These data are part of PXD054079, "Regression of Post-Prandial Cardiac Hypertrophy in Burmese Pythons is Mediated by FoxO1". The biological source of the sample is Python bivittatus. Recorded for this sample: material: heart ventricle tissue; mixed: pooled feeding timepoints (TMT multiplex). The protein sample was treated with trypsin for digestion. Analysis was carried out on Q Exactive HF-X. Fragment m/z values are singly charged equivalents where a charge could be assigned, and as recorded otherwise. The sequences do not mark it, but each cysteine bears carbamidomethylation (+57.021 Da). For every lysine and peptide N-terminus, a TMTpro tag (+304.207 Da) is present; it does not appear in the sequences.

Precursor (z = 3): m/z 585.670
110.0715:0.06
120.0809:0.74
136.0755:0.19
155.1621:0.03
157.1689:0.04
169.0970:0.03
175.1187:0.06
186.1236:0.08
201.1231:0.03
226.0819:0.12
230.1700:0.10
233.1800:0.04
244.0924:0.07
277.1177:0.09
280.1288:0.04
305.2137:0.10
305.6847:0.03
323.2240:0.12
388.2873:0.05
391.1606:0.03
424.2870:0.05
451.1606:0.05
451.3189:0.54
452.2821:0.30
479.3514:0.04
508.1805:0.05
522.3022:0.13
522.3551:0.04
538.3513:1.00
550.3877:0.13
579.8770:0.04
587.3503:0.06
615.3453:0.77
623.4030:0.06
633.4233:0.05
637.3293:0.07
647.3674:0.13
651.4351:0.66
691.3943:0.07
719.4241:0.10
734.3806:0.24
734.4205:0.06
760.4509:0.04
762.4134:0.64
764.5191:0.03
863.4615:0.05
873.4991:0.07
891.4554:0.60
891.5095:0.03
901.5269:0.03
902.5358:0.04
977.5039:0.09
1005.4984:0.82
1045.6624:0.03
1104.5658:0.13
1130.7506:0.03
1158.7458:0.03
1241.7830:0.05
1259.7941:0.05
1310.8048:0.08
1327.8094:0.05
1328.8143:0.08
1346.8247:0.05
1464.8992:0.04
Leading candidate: FYFENVLSK
Match probability: 0.99
Molecular formula: C72[13C]14H129N13[15N]4O21
Share of listed intensity explained: 74%
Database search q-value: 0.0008
Source protein: calcium/calmodulin-dependent protein kinase (LOC103063596, A0A9F5IYR6)
Position in protein: 268-276
Taxon: Python bivittatus
Order not shown by the fragments: none
Annotated peaks: immonium F (120.0809) | immonium Y (136.0755) | internal LS (201.1231) | internal EN-H2O (226.0819) | internal EN (244.0924) | internal FE (277.1177) | whole tag (305.2137) | internal FEN (391.1606) | a1 (424.2870) | y1 (451.3189) | b1 (452.2821) | y2 (538.3513) | a2 (587.3503) | b2 (615.3453) | y3-H2O (633.4233) | y3 (651.4351) | a3 (734.4205) | b3 (762.4134) | a4 (863.4615) | b4 (891.4554) | a5 (977.5039) | b5 (1005.4984) | b6 (1104.5658)